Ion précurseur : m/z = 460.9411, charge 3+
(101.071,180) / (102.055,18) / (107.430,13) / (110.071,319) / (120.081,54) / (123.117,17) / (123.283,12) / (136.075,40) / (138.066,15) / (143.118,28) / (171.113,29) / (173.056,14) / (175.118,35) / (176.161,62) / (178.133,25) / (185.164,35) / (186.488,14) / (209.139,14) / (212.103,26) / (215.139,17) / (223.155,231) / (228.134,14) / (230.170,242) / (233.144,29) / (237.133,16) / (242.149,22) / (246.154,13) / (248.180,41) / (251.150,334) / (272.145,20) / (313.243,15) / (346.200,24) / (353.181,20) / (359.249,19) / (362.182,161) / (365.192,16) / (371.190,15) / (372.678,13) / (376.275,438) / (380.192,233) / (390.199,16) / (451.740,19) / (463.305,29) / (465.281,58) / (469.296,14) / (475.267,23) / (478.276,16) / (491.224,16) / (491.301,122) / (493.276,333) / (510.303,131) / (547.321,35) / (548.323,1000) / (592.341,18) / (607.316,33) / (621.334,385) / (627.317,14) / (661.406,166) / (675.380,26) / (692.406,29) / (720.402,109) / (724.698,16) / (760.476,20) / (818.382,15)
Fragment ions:
376.28  y1
491.30  y2
246.15  y2^2
548.32  y3
661.41  y4
760.48  y5
251.15  b2
380.19  b3
493.28  b4
621.33  b5
720.40  b6
359.25  y1-17
362.18  b3-18
475.27  b4-18
223.16  a2
465.28  a4
692.41  a6
143.12  int. IG-28
171.11  int. IG
173.06  int. GD
228.13  int. QV
242.15  int. IQ
353.18  int. EIQ-18
371.19  int. EIQ
101.07  Imm-Q
102.06  Imm-E
110.07  Imm-H
230.17  cleaved tag
Peptide call: HIEIQVIGDK[TMT6plex] (confidence 99%)
Monoisotopic mass: 1379.7976 Da
Mass error: +2.8 ppm
Matched intensity: 83%
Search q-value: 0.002
From protein: Propionyl-CoA carboxylase alpha chain, mitochondrial (NEMVEDRAFT_v1g171935, A7SLP5)
Location: 244-253
Species: Nematostella vectensis
Measured neutral mass: 1379.801 Da

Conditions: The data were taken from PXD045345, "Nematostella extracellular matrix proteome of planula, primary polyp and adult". Source species: Nematostella vectensis. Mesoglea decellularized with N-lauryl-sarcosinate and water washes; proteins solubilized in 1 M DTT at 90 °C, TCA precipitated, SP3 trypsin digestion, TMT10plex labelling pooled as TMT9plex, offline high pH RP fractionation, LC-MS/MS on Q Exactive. Conditions of this sample: material: decellularized mesoglea (extracellular matrix). Digestion was done with trypsin. Instrument of acquisition: Q Exactive.